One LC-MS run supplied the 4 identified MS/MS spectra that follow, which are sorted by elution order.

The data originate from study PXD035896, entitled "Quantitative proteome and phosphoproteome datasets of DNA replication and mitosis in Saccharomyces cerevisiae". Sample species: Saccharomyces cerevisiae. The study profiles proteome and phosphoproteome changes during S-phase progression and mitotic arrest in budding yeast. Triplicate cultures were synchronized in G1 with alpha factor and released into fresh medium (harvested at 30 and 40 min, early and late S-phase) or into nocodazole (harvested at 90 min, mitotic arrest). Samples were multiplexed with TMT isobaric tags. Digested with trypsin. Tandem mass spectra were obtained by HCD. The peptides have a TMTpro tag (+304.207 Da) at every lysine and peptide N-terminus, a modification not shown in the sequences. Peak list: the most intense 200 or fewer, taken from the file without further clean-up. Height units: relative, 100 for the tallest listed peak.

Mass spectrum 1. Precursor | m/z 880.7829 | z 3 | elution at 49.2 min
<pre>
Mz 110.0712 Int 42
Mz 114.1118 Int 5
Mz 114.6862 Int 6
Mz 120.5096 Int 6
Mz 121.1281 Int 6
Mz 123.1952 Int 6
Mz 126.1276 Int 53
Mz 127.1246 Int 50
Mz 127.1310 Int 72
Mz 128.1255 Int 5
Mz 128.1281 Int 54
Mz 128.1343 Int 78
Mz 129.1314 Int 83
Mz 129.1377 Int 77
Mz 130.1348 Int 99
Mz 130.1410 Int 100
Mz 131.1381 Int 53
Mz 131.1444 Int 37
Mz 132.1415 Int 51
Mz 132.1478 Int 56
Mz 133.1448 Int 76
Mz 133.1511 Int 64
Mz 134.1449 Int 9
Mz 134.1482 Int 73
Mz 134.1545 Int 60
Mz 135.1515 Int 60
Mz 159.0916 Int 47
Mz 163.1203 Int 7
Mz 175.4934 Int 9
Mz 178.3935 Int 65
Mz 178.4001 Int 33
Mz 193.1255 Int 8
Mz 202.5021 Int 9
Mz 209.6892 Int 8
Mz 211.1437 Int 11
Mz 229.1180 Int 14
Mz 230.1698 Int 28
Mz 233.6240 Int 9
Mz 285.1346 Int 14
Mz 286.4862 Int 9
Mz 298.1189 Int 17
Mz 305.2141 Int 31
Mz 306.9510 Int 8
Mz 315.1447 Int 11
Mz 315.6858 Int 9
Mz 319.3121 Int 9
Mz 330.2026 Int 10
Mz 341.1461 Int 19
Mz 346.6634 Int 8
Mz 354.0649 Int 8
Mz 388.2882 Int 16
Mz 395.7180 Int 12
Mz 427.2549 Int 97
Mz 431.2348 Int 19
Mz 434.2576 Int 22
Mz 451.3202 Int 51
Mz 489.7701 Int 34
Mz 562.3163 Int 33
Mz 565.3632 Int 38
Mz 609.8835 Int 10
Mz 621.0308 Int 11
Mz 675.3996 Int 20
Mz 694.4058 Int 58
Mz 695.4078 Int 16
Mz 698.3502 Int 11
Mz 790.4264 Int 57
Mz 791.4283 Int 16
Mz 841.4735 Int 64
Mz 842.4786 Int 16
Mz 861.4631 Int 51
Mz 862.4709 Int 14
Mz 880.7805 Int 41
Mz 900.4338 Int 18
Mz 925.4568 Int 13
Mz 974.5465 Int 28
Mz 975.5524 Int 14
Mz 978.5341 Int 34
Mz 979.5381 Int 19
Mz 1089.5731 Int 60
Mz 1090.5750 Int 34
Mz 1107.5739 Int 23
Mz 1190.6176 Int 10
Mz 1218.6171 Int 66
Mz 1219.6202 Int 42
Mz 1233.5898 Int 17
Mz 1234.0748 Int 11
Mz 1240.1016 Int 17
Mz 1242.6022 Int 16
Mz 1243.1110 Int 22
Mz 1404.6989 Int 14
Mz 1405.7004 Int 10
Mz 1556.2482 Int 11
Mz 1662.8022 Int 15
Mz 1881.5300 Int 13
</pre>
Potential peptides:
1. EQIDALDEWQEHFENK isolated at M+1 (confidence 99%)
PTMs: only the fixed ones | Organism: Saccharomyces cerevisiae | Residues the ladder does not order: none
Assigned peaks: [(451.3202, "y1"), (565.3632, "y2"), (694.4058, "y3"), (841.4735, "y4"), (978.5341, "y5"), (489.7701, "y5++"), (1107.5739, "y6"), (925.4568, "y12++"), (434.2576, "b1"), (562.3163, "b2"), (675.3996, "b3"), (790.4264, "b4"), (861.4631, "b5"), (974.5465, "b6"), (1089.5731, "b7"), (1218.6171, "b8"), (1404.6989, "b9"), (1190.6176, "a8"), (229.1180, "internal-ID"), (285.1346, "internal-HF"), (315.1447, "internal-WQ"), (110.0712, "H immonium"), (159.0916, "W immonium"), (305.2141, "whole tag"), (126.1276, "reporter"), (127.1246, "reporter"), (127.1310, "reporter"), (128.1255, "reporter"), (128.1281, "reporter"), (128.1343, "reporter"), (129.1314, "reporter"), (129.1377, "reporter"), (130.1348, "reporter"), (130.1410, "reporter"), (131.1381, "reporter"), (131.1444, "reporter"), (132.1415, "reporter"), (132.1478, "reporter"), (133.1448, "reporter"), (133.1511, "reporter"), (134.1449, "reporter"), (134.1482, "reporter"), (134.1545, "reporter"), (135.1515, "reporter"), (695.4078, "y3 M+1"), (791.4283, "b4 M+1"), (842.4786, "y4 M+1"), (862.4709, "b5 M+1"), (975.5524, "b6 M+1"), (979.5381, "y5 M+1"), (1090.5750, "b7 M+1"), (1219.6202, "b8 M+1"), (1405.7004, "b9 M+1")]

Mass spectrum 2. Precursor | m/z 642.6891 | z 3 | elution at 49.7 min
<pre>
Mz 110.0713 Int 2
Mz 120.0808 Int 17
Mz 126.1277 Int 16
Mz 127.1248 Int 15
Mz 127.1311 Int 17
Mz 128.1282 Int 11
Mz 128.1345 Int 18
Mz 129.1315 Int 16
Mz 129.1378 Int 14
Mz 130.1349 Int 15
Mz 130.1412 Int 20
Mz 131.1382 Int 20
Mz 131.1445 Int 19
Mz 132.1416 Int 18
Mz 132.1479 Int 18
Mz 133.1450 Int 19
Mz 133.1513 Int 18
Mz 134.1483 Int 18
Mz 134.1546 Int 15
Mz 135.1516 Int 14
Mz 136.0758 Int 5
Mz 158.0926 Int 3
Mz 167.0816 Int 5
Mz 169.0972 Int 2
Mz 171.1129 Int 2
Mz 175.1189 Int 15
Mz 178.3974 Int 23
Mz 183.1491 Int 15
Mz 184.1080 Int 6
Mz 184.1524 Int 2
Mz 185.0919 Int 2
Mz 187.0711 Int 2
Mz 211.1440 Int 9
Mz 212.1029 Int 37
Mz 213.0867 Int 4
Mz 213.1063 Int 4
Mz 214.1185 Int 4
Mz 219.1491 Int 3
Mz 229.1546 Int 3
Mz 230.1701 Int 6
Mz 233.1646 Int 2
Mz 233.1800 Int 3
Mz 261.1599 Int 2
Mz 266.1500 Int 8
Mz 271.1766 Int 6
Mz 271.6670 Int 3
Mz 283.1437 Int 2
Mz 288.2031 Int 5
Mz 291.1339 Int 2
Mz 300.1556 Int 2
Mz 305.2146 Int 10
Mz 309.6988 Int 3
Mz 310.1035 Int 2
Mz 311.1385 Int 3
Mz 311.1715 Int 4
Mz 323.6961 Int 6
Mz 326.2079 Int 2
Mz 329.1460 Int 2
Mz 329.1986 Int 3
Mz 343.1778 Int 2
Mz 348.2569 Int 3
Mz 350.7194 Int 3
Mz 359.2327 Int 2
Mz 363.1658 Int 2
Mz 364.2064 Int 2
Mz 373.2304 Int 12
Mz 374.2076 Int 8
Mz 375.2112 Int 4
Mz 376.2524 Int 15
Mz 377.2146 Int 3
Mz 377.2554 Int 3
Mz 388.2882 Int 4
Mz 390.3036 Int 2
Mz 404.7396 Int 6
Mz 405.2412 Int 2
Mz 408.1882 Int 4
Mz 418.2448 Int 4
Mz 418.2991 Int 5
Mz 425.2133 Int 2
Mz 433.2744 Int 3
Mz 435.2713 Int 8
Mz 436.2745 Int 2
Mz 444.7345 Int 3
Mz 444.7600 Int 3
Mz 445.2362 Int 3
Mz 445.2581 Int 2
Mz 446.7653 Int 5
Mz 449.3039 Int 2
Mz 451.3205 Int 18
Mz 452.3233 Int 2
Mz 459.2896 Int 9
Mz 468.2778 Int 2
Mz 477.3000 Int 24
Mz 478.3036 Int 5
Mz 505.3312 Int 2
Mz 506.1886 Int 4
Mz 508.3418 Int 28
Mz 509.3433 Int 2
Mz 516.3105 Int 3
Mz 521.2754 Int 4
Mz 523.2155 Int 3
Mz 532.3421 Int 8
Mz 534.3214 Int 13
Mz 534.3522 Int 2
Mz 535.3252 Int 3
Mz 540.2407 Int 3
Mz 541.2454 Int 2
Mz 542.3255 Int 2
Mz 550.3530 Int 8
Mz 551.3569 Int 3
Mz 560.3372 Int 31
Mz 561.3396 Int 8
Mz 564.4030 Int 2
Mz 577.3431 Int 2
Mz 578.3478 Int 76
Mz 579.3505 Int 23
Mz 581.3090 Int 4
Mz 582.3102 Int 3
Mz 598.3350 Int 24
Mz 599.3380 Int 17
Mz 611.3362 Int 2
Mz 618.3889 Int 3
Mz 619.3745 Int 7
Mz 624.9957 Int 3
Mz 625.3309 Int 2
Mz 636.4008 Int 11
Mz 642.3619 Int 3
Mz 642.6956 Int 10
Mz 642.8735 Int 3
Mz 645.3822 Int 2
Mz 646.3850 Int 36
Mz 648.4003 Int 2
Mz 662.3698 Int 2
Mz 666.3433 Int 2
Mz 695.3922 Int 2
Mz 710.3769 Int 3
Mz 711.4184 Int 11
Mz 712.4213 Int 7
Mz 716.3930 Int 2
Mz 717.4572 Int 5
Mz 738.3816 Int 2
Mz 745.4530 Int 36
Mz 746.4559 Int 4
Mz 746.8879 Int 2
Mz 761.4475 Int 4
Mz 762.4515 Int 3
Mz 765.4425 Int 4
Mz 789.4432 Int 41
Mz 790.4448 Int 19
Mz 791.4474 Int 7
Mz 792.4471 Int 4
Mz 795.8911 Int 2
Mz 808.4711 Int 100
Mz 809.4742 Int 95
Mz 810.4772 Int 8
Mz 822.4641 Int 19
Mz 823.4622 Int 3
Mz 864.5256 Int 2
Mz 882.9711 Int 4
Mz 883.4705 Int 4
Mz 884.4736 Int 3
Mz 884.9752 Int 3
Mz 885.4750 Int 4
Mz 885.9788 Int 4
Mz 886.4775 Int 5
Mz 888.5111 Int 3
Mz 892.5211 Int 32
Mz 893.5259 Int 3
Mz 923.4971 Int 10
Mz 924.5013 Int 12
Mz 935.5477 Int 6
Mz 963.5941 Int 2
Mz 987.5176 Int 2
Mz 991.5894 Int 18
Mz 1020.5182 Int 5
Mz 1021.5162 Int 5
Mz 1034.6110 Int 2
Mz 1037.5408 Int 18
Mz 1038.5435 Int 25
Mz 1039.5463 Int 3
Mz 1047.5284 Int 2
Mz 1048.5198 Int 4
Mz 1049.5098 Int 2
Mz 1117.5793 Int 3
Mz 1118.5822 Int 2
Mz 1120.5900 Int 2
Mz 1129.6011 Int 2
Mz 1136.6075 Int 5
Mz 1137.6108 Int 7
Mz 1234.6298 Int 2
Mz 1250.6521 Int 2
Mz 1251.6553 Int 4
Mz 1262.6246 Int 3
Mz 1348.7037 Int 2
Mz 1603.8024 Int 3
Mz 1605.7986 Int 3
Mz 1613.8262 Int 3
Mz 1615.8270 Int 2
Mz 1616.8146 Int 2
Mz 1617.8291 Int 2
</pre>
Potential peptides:
1. ATTPNVNDPIYFLR isolated at M+1 (confidence 99%)
PTMs: only the fixed ones | Organism: Saccharomyces cerevisiae | Residues the ladder does not order: none
Assigned peaks: [(175.1189, "y1"), (288.2031, "y2"), (435.2713, "y3"), (598.3350, "y4"), (711.4184, "y5"), (808.4711, "y6"), (404.7396, "y6++"), (923.4971, "y7"), (1037.5408, "y8"), (1136.6075, "y9"), (1250.6521, "y10"), (376.2524, "b1"), (477.3000, "b2"), (578.3478, "b3"), (789.4432, "b5"), (888.5111, "b6"), (1117.5793, "b8"), (158.0926, "y1-NH3"), (271.1766, "y2-NH3"), (418.2448, "y3-NH3"), (581.3090, "y4-NH3"), (1020.5182, "y8-NH3"), (459.2896, "b2-H2O"), (560.3372, "b3-H2O"), (348.2569, "a1"), (449.3039, "a2"), (550.3530, "a3"), (761.4475, "a5"), (183.1491, "internal-PI-CO"), (184.1080, "internal-PN-CO"), (185.0919, "internal-DP-CO"), (211.1440, "internal-PI"), (212.1029, "internal-PN"), (213.0867, "internal-DP"), (214.1185, "internal-NV"), (233.1646, "internal-FL-CO"), (261.1599, "internal-FL"), (283.1437, "internal-YF-CO"), (300.1556, "internal-TTP"), (311.1385, "internal-YF"), (311.1715, "internal-PNV"), (329.1460, "internal-VND"), (374.2076, "internal-PIY"), (425.2133, "internal-PNVN"), (521.2754, "internal-PIYF"), (540.2407, "internal-PNVND"), (120.0808, "F immonium"), (136.0758, "Y immonium"), (305.2146, "whole tag"), (126.1277, "reporter"), (127.1248, "reporter"), (127.1311, "reporter"), (128.1282, "reporter"), (128.1345, "reporter"), (129.1315, "reporter"), (129.1378, "reporter"), (130.1349, "reporter"), (130.1412, "reporter"), (131.1382, "reporter"), (131.1445, "reporter"), (132.1416, "reporter"), (132.1479, "reporter"), (133.1450, "reporter"), (133.1513, "reporter"), (134.1483, "reporter"), (134.1546, "reporter"), (135.1516, "reporter"), (184.1524, "internal-PI-CO M+1"), (213.1063, "internal-PN M+1"), (375.2112, "internal-PIY M+1"), (377.2554, "b1 M+1"), (405.2412, "y6++ M+1"), (436.2745, "y3 M+1"), (478.3036, "b2 M+1"), (541.2454, "internal-PNVND M+1"), (551.3569, "a3 M+1"), (561.3396, "b3-H2O M+1"), (579.3505, "b3 M+1"), (582.3102, "y4-NH3 M+1"), (599.3380, "y4 M+1"), (712.4213, "y5 M+1"), (762.4515, "a5 M+1"), (790.4448, "b5 M+1"), (791.4474, "b5 M+2"), (792.4471, "b5 M+3"), (809.4742, "y6 M+1"), (810.4772, "y6 M+2"), (924.5013, "y7 M+1"), (1021.5162, "y8-NH3 M+1"), (1038.5435, "y8 M+1"), (1039.5463, "y8 M+2"), (1118.5822, "b8 M+1"), (1137.6108, "y9 M+1"), (1251.6553, "y10 M+1")]

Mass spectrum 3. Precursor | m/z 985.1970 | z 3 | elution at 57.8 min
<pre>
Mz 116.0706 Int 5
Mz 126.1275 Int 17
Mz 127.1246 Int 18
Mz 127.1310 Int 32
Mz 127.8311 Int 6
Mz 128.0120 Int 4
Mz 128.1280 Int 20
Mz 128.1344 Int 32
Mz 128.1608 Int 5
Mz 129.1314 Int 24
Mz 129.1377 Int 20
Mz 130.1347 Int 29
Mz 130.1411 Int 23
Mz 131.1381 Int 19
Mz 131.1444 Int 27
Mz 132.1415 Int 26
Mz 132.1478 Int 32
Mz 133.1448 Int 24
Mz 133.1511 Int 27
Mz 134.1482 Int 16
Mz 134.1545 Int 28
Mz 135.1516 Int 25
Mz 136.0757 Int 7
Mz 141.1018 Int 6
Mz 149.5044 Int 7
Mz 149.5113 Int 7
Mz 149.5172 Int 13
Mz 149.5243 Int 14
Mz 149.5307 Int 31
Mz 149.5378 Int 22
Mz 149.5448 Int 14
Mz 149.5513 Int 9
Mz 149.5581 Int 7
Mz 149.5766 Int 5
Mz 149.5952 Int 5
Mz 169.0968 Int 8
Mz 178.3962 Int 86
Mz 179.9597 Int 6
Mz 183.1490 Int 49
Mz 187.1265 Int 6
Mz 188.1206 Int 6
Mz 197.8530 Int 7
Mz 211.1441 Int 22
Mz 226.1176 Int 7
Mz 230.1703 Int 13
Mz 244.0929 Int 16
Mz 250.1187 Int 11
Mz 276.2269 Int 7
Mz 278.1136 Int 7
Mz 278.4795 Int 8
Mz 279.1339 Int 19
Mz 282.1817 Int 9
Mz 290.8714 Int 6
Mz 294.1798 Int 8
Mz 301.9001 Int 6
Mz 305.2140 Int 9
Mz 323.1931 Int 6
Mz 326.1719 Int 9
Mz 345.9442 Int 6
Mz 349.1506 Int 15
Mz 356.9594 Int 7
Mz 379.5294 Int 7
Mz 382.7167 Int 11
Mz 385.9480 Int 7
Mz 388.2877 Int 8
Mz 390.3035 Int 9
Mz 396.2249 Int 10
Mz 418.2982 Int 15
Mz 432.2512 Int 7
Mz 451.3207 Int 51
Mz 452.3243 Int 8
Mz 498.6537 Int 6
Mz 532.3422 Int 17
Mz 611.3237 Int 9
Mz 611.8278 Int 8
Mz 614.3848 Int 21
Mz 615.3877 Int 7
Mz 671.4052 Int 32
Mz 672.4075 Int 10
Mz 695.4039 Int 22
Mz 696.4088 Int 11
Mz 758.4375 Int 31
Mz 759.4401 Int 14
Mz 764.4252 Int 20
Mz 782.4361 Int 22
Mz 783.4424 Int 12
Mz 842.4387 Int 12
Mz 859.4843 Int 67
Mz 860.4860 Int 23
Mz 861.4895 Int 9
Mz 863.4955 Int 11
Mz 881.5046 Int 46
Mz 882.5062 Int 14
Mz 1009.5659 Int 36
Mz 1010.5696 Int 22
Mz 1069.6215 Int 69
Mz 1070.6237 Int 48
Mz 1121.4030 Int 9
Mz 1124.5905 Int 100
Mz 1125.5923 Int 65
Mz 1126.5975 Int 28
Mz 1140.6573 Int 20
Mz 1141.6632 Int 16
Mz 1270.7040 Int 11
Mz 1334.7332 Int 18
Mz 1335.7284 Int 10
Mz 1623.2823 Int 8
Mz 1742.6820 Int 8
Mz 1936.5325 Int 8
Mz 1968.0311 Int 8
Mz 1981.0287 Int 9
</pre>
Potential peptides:
1. LNYSVQDPIANYEAPITSGYK isolated at M+2 (confidence 98%)
PTMs: only the fixed ones | Organism: Saccharomyces cerevisiae | Residues the ladder does not order: P8-I9, A10-E13, P15-I16
Assigned peaks: [(451.3207, "y1"), (614.3848, "y2"), (671.4052, "y3"), (758.4375, "y4"), (859.4843, "y5"), (1069.6215, "y7"), (1140.6573, "y8"), (418.2982, "b1"), (532.3422, "b2"), (695.4039, "b3"), (782.4361, "b4"), (881.5046, "b5"), (1009.5659, "b6"), (1124.5905, "b7"), (1334.7332, "b9"), (764.4252, "b4-H2O"), (863.4955, "b5-H2O"), (390.3035, "a1"), (141.1018, "internal-AP-CO"), (169.0968, "internal-AP"), (183.1490, "internal-PI-CO"), (211.1441, "internal-PI"), (244.0929, "internal-QD"), (250.1187, "internal-NY-CO"), (278.1136, "internal-NY"), (282.1817, "internal-PIA"), (326.1719, "internal-DPI"), (349.1506, "internal-ANY"), (396.2249, "internal-PIAN"), (136.0757, "Y immonium"), (305.2140, "whole tag"), (126.1275, "reporter"), (127.1246, "reporter"), (127.1310, "reporter"), (128.1280, "reporter"), (128.1344, "reporter"), (129.1314, "reporter"), (129.1377, "reporter"), (130.1347, "reporter"), (130.1411, "reporter"), (131.1381, "reporter"), (131.1444, "reporter"), (132.1415, "reporter"), (132.1478, "reporter"), (133.1448, "reporter"), (133.1511, "reporter"), (134.1482, "reporter"), (134.1545, "reporter"), (135.1516, "reporter"), (452.3243, "y1 M+1"), (615.3877, "y2 M+1"), (672.4075, "y3 M+1"), (696.4088, "b3 M+1"), (759.4401, "y4 M+1"), (783.4424, "b4 M+1"), (860.4860, "y5 M+1"), (861.4895, "y5 M+2"), (882.5062, "b5 M+1"), (1010.5696, "b6 M+1"), (1070.6237, "y7 M+1"), (1125.5923, "b7 M+1"), (1126.5975, "b7 M+2"), (1141.6632, "y8 M+1"), (1335.7284, "b9 M+1")]

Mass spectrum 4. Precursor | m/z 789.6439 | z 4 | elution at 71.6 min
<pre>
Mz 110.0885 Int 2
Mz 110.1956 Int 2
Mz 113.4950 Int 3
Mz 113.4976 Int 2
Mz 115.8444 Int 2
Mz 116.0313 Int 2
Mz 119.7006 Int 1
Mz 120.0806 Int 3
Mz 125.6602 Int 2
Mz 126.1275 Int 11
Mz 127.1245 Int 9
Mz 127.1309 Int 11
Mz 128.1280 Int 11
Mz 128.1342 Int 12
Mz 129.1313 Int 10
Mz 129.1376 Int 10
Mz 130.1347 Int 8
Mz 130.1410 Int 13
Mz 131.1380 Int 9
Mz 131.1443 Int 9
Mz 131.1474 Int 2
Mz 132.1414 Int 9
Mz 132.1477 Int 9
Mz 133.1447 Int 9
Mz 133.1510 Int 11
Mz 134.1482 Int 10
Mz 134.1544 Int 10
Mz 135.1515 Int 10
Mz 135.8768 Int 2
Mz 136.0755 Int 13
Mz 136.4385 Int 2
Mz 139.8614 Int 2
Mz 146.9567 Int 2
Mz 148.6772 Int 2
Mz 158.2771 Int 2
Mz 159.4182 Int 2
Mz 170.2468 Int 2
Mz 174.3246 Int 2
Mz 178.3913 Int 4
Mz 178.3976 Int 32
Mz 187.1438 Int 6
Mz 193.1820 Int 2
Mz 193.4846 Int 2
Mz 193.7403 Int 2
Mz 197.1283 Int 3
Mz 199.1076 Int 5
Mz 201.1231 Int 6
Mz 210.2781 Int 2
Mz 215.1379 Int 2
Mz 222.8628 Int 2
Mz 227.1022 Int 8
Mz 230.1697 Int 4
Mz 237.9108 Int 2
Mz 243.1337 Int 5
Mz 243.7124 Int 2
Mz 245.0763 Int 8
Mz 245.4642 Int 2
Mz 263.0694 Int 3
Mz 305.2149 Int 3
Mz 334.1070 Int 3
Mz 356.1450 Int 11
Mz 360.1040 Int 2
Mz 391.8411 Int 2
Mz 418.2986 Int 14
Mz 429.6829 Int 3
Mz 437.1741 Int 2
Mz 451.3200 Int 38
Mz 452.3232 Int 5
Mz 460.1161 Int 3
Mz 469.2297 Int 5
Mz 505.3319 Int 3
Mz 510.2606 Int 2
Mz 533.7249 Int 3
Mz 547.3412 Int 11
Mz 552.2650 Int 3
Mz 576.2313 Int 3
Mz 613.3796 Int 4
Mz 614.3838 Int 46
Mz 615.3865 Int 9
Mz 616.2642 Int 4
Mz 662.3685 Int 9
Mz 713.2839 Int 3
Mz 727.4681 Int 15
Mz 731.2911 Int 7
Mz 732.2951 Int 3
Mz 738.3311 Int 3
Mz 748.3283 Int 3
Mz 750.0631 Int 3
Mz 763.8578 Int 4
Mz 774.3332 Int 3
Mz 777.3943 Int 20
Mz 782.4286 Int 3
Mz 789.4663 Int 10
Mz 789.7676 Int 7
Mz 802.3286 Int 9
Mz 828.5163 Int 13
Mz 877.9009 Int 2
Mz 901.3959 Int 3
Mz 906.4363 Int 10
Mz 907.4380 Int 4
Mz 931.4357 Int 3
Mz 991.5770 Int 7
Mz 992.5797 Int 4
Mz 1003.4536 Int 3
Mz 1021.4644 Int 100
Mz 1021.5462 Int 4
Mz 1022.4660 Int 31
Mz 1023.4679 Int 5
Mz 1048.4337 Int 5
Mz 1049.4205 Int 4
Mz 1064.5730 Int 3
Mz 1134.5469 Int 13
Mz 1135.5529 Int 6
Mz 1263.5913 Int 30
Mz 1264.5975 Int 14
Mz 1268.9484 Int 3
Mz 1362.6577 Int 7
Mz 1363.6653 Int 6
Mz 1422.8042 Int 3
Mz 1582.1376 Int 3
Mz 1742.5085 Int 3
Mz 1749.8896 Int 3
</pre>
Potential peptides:
1. LEDDEDIEVPEELM[+15.9949]DAYTLYK isolated at M+1 (confidence 99%)
PTMs: oxidation on M14 | Organism: Saccharomyces cerevisiae | Residues the ladder does not order: P10-A16
Assigned peaks: [(451.3200, "y1"), (614.3838, "y2"), (727.4681, "y3"), (828.5163, "y4"), (991.5770, "y5"), (418.2986, "b1"), (547.3412, "b2"), (662.3685, "b3"), (777.3943, "b4"), (906.4363, "b5"), (1021.4644, "b6"), (1134.5469, "b7"), (1263.5913, "b8"), (1362.6577, "b9"), (1003.4536, "b6-H2O"), (187.1438, "internal-TL-CO"), (197.1283, "internal-VP"), (199.1076, "internal-PE-CO"), (215.1379, "internal-TL"), (227.1022, "internal-PE"), (243.1337, "internal-IE"), (245.0763, "internal-ED"), (263.0694, "internal-M[+15.9949]D"), (334.1070, "internal-M[+15.9949]DA"), (356.1450, "internal-PEE"), (360.1040, "internal-EDD"), (469.2297, "internal-PEEL"), (616.2642, "internal-PEELM[+15.9949]"), (731.2911, "internal-PEELM[+15.9949]D"), (136.0755, "Y immonium"), (305.2149, "whole tag"), (126.1275, "reporter"), (127.1245, "reporter"), (127.1309, "reporter"), (128.1280, "reporter"), (128.1342, "reporter"), (129.1313, "reporter"), (129.1376, "reporter"), (130.1347, "reporter"), (130.1410, "reporter"), (131.1380, "reporter"), (131.1443, "reporter"), (131.1474, "reporter"), (132.1414, "reporter"), (132.1477, "reporter"), (133.1447, "reporter"), (133.1510, "reporter"), (134.1482, "reporter"), (134.1544, "reporter"), (135.1515, "reporter"), (452.3232, "y1 M+1"), (615.3865, "y2 M+1"), (732.2951, "internal-PEELM[+15.9949]D M+1"), (907.4380, "b5 M+1"), (992.5797, "y5 M+1"), (1022.4660, "b6 M+1"), (1023.4679, "b6 M+2"), (1135.5529, "b7 M+1"), (1264.5975, "b8 M+1"), (1363.6653, "b9 M+1")]